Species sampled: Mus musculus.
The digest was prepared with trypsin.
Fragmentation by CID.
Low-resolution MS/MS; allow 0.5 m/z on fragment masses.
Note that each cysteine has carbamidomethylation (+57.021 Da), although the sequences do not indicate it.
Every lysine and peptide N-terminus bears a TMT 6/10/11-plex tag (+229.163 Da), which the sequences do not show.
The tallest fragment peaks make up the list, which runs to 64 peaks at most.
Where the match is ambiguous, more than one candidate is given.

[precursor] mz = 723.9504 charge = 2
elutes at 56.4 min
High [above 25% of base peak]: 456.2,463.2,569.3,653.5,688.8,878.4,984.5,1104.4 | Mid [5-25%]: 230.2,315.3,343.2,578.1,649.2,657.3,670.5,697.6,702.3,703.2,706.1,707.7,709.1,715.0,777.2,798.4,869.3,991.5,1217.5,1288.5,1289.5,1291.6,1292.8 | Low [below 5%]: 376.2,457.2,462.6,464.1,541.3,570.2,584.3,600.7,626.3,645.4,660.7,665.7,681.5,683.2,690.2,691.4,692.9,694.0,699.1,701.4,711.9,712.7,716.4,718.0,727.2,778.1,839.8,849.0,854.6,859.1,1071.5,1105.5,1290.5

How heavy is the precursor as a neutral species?
M = (m/z − 1.00728) × 2 = 1445.886 Da.

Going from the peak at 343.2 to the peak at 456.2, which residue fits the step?
It works out to 113.0, which fits leucine or isoleucine (L/I) (residue mass 113.1).

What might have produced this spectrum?
- ILITGAADSK, very strong

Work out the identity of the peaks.
376.2: y(1)
463.2: y(2)
578.1: y(3)
649.2: y(4)
777.2: y(6)
878.4: y(7)
991.5: y(8)
1104.4: y(9)
343.2: b(1)
456.2: b(2)
569.3: b(3)
670.5: b(4)
727.2: b(5)
798.4: b(6)
869.3: b(7)
984.5: b(8)
1071.5: b(9)
702.3: y(5)-H2O
315.3: a(1)
541.3: a(3)
715.0: prec-H2O(2+)
457.2: b(2)+i
464.1: y(2)+i
570.2: b(3)+i
778.1: y(6)+i
1105.5: y(9)+i